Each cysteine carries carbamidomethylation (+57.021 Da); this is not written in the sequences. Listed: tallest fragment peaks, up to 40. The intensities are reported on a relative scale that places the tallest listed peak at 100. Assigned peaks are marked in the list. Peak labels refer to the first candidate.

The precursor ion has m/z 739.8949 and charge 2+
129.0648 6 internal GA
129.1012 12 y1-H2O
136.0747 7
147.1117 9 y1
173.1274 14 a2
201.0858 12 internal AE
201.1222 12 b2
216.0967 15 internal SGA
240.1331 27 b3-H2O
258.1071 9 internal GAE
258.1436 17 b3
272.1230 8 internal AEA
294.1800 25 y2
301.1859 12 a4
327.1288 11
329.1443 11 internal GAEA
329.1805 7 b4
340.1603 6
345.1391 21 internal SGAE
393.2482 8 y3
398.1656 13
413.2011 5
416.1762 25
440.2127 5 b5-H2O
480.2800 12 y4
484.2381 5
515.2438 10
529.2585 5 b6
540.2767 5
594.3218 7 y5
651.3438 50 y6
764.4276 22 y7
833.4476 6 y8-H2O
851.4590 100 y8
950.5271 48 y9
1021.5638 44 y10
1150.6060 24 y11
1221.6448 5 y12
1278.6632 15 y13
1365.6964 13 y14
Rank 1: ISGAEAVSIGNSVFK (prob. 99%)
Modified residues: none
Molecular formula: C65H107N17O22
Explained intensity: 87%
Cleavages seen: 14 of 14
Protein match: tRNA modification GTPase MnmE (mnmE, A5FGE0)
Residues: 24-38
Taxon: Flavobacterium johnsoniae
Order not fixed by the main ion series: none

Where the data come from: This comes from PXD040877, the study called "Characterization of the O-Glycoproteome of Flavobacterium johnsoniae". The sample comes from Flavobacterium johnsoniae UW101. Recorded for this sample: strain: UW101; extract: SDS-PAGE gel bands, trypsin digest. Protease for the digest: trypsin. The data come from Orbitrap Fusion Lumos.